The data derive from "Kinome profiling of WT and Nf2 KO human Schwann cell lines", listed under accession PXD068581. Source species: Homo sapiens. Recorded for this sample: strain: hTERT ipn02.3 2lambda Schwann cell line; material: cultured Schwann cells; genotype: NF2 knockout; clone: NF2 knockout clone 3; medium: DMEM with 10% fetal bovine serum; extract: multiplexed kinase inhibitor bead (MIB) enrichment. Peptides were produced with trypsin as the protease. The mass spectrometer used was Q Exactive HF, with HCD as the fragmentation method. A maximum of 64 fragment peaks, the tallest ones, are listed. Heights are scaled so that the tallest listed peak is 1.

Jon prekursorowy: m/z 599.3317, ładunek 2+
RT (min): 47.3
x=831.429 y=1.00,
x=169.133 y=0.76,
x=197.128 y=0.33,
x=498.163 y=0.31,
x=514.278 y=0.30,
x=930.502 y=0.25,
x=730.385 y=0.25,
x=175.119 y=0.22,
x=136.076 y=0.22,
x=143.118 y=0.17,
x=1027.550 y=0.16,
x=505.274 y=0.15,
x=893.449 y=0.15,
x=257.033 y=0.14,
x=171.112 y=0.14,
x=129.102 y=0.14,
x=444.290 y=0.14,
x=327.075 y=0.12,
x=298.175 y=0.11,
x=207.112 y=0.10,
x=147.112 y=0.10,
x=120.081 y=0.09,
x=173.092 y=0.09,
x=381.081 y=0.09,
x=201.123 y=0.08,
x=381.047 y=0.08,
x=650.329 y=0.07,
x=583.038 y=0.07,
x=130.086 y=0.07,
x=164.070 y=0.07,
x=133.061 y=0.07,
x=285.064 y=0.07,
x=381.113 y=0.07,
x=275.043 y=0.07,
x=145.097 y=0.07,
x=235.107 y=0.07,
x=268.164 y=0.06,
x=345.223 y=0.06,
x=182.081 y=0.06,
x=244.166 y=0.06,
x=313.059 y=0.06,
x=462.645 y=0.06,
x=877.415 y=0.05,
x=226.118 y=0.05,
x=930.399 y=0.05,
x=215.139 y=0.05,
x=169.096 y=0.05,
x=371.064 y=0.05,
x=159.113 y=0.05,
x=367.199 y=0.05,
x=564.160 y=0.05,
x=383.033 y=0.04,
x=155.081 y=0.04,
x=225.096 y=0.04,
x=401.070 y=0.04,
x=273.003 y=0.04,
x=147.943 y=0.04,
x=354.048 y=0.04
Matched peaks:
175.119 y1
345.223 y3
444.290 y4
730.385 y7
831.429 y8
930.502 y9
1027.550 y10
514.278 y10^2
171.112 b2
268.164 b3
505.274 y10-H2O^2
143.118 a2
169.096 AP internal
169.133 PV-CO internal
197.128 PV internal
201.123 VT internal
298.175 PVT internal
Proposed sequence: VAPVTGNDVGIR, 0.99
Calculated monoisotopic mass: 1196.6513 Da | Mass error: -2.1 ppm | Share of listed intensity explained: 57% | Bonds covered: 7 of 11 | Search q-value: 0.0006 | Source protein: Syntenin-1 (SDCBP, O00560) | Observed mass: 1196.649 Da | Specificity: one end was not made by the enzyme